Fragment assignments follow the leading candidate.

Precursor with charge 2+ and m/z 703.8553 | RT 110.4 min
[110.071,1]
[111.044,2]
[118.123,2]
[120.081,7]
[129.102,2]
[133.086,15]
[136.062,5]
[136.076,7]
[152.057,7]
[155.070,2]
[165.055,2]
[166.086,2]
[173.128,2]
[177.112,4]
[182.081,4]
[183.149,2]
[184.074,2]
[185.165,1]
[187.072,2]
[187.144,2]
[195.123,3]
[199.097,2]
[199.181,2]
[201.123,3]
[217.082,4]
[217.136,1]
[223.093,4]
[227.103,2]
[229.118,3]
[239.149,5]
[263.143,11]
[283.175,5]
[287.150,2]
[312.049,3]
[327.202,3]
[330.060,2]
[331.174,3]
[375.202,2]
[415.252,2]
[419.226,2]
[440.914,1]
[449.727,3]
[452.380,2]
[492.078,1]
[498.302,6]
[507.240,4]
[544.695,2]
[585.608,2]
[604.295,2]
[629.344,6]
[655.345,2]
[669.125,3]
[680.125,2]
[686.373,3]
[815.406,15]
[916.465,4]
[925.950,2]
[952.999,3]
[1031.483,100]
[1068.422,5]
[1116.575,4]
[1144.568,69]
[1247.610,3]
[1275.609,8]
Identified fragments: {"263.143": "y2 +ML", "498.302": "b4", "629.344": "b5 +M", "686.373": "b6 +G", "815.406": "b7 +E", "916.465": "b8 +T", "1031.483": "b9 +D", "1144.568": "b10 +L", "1275.609": "b11 +M", "449.727": "b8-18^2", "507.240": "b9-18^2", "1116.575": "a10", "1247.610": "a11", "187.072": "internal-GE", "201.123": "internal-LD-28", "217.082": "internal-TD", "229.118": "internal-LD"}
Candidate: RLLDMGETDLML
Posterior probability: 99%
Modifications: none; Share of listed intensity explained: 64%; Bonds covered: 8 of 11; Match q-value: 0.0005; Organism: Homo sapiens; Residues whose order the peaks leave open: R1-D4

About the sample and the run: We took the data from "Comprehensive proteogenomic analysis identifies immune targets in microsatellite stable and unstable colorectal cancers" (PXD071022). Material from Homo sapiens was analysed. Sample conditions: material: primary tumor tissue (rectum); clinical group: rectum adenocarcinoma; extract: HLA class I peptides (W6/32 immunoprecipitation). Note that the peptides were measured with no protease digestion. MS instrument: Orbitrap Ascend.